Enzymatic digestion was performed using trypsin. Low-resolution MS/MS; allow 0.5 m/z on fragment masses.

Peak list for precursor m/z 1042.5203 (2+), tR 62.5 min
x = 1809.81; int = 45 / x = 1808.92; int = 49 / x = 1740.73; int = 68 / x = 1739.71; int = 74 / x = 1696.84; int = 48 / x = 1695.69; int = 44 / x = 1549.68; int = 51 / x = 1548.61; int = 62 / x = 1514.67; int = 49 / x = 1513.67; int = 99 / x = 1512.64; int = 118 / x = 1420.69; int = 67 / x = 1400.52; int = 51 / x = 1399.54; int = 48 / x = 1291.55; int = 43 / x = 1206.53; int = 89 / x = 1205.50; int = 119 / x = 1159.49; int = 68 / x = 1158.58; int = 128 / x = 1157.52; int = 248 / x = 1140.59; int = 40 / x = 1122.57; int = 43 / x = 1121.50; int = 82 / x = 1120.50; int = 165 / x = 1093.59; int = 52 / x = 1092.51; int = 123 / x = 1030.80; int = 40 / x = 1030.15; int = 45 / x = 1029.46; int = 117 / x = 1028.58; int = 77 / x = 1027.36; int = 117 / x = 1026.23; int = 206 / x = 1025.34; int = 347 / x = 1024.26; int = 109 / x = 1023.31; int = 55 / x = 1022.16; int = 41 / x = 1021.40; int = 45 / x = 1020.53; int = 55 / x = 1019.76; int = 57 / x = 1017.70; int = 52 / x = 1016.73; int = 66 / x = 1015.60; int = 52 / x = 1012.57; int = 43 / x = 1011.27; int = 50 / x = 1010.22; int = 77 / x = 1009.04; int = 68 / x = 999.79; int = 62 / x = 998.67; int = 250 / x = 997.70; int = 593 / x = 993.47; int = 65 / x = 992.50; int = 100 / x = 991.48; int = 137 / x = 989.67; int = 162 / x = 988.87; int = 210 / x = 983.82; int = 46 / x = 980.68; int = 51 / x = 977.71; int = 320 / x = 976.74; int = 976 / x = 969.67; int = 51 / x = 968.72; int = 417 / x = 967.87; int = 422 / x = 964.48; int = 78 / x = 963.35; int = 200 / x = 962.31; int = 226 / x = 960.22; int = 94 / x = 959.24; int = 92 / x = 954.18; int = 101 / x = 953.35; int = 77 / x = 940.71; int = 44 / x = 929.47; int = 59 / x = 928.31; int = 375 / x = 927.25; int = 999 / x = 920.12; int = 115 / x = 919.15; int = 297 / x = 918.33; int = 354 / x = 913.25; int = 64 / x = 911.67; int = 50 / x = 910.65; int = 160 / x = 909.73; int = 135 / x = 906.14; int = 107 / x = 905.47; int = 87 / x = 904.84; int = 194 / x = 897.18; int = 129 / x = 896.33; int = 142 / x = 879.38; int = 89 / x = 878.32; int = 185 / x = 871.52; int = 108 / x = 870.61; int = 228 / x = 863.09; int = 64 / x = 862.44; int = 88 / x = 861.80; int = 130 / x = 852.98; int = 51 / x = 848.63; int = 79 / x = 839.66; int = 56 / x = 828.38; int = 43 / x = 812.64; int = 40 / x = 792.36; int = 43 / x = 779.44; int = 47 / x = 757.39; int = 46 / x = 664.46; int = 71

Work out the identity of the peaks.
828.38 = b7 | 1399.54 = b12 | 1512.64 = b13 +I | 1739.71 = b15 +NL | 870.61 = b15++ | 1010.22 = b9-H2O | 927.25 = b8 or y8 | 976.74 = b17++ or y17-H2O++ | 1157.52 = y10 or b10 | 1400.52 = b12 isotope | 1513.67 = b13 isotope | 1740.73 = b15 isotope

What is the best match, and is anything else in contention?
NYHLDNAVTENQINLIVN (95%)